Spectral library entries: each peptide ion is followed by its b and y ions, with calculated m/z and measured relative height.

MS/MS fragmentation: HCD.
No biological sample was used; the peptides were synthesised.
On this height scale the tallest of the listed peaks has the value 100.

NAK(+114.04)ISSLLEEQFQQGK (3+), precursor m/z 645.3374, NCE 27
147.113 10 y1
186.087 17 b2
204.134 38 y2
332.193 36 y3
368.193 9 y6^2
414.732 7 b7^2
428.225 33 b3
432.714 6 y7^2
460.251 30 y4
471.274 4 b8^2
497.235 3 y8^2
535.796 5 b9^2
541.309 26 b4
553.777 10 y9^2
607.320 70 y5
610.320 4 y10^2
628.341 11 b5
697.352 8 y12^2
715.373 20 b6
735.378 59 y6
828.457 76 b7
864.421 81 y7
874.963 19 y14^2
941.541 35 b8
993.464 100 y8
1070.584 15 b9
1106.548 27 y9
1199.627 6 b10

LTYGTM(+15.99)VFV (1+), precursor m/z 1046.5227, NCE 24
511.258 18 y4
612.306 7 y5
669.328 16 y6
683.307 39 b6
782.375 100 b7
832.391 61 y7
929.444 61 b8

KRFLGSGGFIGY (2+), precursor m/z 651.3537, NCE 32
182.081 44 y1
239.103 50 y2
285.203 3 b2
352.187 11 y3
373.719 1 b7^2
402.230 12 b8^2
432.272 3 b3
475.764 61 b9^2
532.306 21 b10^2
545.356 10 b4
560.817 9 b11^2
602.377 8 b5
689.409 4 b6
746.431 6 b7
803.452 31 b8
950.521 100 b9
1063.605 19 b10
1120.626 12 b11
1173.605 2 y11

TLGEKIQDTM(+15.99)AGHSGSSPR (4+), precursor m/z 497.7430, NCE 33
175.119 24 y1
215.139 35 b2
272.172 12 y2
359.204 21 y3
364.178 29 y7^2
392.688 12 y8^2
446.236 6 y4
501.725 6 y10^2
503.257 54 y5
529.923 40 y15^3
552.249 31 y11^2
572.937 4 y16^3
590.289 100 y6
591.944 91 y17^3
609.762 39 y12^2
629.639 15 y18^3
673.791 50 y13^2
727.348 18 y7
730.333 51 y14^2
784.370 30 y8
794.381 13 y15^2
855.407 30 y9
1103.490 4 y11
1218.517 6 y12

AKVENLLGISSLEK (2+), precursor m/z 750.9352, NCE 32
147.113 23 y1
200.139 83 b2
276.155 25 y2
299.208 41 b3
389.239 12 y3
413.245 2 b8^2
428.250 25 b4
469.787 1 b9^2
476.271 23 y4
542.293 6 b5
563.304 66 y5
613.361 1 b12^2
655.377 15 b6
676.388 15 y6
715.417 22 y13^2
733.409 100 y7
768.461 14 b7
825.483 9 b8
846.493 74 y8
938.567 10 b9
959.577 26 y9
1025.599 3 b10
1073.620 38 y10
1112.631 4 b11
1202.663 53 y11
1225.715 3 b12
1301.731 48 y12
1354.758 4 b13

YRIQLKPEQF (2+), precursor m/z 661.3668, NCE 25
166.086 4 y1
294.145 18 y2
320.172 2 b2
423.187 2 y3
433.256 2 b3
450.277 2 b7^2
514.798 9 b8^2
520.240 67 y4
561.314 10 b4
578.827 30 b9^2
648.335 9 y5
674.398 24 b5
761.419 2 y6
802.493 100 b6
1002.562 6 y8
1028.589 24 b8